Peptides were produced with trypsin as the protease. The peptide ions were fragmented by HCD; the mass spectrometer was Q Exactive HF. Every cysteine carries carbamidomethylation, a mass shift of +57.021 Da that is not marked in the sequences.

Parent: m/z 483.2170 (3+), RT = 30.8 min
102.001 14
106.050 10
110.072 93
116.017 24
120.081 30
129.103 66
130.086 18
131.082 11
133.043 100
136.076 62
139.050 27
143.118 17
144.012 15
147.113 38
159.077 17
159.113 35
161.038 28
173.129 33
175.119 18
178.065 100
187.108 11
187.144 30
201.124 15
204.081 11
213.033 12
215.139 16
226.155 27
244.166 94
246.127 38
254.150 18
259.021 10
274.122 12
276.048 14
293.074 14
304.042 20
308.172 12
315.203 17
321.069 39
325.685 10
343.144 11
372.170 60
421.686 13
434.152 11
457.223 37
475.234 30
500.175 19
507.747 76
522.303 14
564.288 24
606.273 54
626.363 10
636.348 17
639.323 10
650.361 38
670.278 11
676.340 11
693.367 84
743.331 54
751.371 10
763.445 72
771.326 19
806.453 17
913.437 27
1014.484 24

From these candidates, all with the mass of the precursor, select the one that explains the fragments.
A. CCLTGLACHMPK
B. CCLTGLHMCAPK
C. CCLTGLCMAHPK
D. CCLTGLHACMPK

B
Counting the matched b and y ions gives 11 for A, 15 for B, 11 for C and 13 for D.

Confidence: 99%
Ions assigned: immonium H (110.072) | y1-H2O (129.103) | y1-NH3 (130.086) | internal-TG-CO (131.082) | a1 (133.043) | y1 (147.113) | internal-TG (159.077) | internal-LT-CO (187.144) | internal-LT (215.139) | y2-H2O (226.155) | y2 (244.166) | internal-CL-CO (246.127) | internal-CL (274.122) | a2 (293.074) | internal-GLH (308.172) | y3 (315.203) | b2 (321.069) | y6²⁺ (372.170) | b7²⁺ (421.686) | b3 (434.152) | y8²⁺ (457.223) | y4 (475.234) | internal-HMCA (500.175) | y9²⁺ (507.747) | y10²⁺ (564.288) | y5 (606.273) | y6 (743.331) | y8 (913.437) | y9 (1014.484)